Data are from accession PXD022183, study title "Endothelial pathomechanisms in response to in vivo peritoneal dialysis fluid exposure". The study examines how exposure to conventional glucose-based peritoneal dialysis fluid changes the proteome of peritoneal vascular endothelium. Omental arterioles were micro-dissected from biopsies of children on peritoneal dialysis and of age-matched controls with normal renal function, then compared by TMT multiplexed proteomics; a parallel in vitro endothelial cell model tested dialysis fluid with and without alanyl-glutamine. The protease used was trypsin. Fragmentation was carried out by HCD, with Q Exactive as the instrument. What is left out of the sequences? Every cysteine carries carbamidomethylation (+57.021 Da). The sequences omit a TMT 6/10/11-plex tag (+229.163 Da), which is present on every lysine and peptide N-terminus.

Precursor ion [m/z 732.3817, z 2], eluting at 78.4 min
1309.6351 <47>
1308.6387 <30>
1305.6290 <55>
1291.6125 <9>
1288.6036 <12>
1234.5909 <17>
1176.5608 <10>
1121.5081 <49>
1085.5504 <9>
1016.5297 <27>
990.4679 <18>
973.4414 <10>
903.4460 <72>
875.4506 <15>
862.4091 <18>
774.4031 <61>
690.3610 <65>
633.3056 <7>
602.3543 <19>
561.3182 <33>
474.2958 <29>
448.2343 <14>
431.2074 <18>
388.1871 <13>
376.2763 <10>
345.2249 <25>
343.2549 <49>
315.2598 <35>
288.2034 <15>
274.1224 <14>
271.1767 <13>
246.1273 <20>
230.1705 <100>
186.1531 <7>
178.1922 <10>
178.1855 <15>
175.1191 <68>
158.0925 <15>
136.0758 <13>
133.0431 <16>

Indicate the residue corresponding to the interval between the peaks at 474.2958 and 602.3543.
The gap is 128.0585, which matches glutamine (Q), residue mass 128.0586.

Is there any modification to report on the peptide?
The answer is no.

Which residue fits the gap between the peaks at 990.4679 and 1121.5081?
Subtraction gives 131.0402, which matches the residue mass of methionine (M) (131.0405).

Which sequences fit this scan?
LMQGDEICLR
Confidence in the match: 99%
Alternative assignments: none

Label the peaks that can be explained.
ion	m/z
intact tag	230.17
b6	903.45
y1	175.12
y5	690.36
b5	774.40
b1	343.25
y9	1121.51
a1	315.26
y4	561.32
b2	474.30
b7	1016.53
internal IC-CO	246.13
b3	602.35
y7	862.41
y3-NH3	431.21
y8	990.47
C(cam) immonium	133.04
y2	288.20
y1-NH3	158.09
a6	875.45
y3	448.23
internal IC	274.12
y2-NH3	271.18
b8	1176.56
y8-NH3	973.44

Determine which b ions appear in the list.
b1, b2, b3, b5, b6, b7 and b8.